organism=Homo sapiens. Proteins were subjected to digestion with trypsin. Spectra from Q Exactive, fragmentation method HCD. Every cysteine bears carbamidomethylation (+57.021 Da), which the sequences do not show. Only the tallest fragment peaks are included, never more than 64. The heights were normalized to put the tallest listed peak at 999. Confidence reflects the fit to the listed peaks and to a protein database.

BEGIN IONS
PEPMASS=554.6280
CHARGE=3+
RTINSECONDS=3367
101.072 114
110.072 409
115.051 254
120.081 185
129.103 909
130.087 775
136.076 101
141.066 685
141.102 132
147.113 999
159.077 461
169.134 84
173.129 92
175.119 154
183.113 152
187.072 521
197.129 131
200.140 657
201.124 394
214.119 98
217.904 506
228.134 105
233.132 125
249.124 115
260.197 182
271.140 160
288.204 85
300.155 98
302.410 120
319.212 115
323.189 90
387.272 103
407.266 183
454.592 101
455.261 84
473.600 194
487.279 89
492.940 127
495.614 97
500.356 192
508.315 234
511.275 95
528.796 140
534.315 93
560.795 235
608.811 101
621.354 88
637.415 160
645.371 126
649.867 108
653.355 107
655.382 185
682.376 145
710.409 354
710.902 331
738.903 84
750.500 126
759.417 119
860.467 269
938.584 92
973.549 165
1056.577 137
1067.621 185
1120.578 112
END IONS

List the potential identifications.
ADLK(gg)M(ox)LTNHTFIK
Conf.: high

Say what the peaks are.
  147.113 y1
  129.103 y1-H2O
  130.087 y1-NH3
  187.072 b2
  159.077 a2
  110.072 H immonium
  860.467 y7
  560.795 y9(2+)
  508.315 y4
  120.081 F immonium
  407.266 y3
  260.197 y2
  973.549 y8
  528.796 y9-CH4SO(2+)
  645.371 y5
  759.417 y6
  1120.578 y9
  300.155 b3
  323.189 y5(2+)
  487.279 y8(2+)